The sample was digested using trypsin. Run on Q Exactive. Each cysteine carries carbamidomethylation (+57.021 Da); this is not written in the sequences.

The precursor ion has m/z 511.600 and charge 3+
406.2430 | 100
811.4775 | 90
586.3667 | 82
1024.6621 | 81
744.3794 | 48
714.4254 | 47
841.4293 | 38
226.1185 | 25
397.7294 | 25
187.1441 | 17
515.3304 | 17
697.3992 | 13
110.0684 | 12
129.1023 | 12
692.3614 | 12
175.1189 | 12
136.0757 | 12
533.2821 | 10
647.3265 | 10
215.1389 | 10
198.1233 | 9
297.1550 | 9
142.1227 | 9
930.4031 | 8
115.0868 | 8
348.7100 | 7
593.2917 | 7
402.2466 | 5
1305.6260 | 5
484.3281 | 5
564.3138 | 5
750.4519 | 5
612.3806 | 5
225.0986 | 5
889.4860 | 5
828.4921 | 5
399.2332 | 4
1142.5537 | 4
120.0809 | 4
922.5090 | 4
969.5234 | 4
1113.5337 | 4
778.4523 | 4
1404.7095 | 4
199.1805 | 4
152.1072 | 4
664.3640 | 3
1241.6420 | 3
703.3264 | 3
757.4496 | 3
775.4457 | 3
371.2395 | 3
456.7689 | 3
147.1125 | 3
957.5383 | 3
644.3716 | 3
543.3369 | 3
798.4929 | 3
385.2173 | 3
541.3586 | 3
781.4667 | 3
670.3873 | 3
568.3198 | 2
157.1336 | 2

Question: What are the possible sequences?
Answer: KYATEVPPNFNPR
Chance of being right: 99%

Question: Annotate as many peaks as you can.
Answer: y6 (744.3794); y7 (841.4293); b6 (692.3614); y1 (175.1189); Y immonium (136.0757); y4 (533.2821); y5 (647.3265); b5++ (297.1550); b5 (593.2917); F immonium (120.0809); y12 (1404.7095); a6 (664.3640); y11 (1241.6420)

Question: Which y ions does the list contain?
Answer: y1, y4, y5, y6, y7, y11 and y12.

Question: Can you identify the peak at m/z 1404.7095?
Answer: m/z 1404.7095 is labelled y12, which refers to the last 12 residues (YATEVPPNFNPR), charge 1+.

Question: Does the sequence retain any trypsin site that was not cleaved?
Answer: Missed after K1; count 1.

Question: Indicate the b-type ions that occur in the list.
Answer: b5 and b6.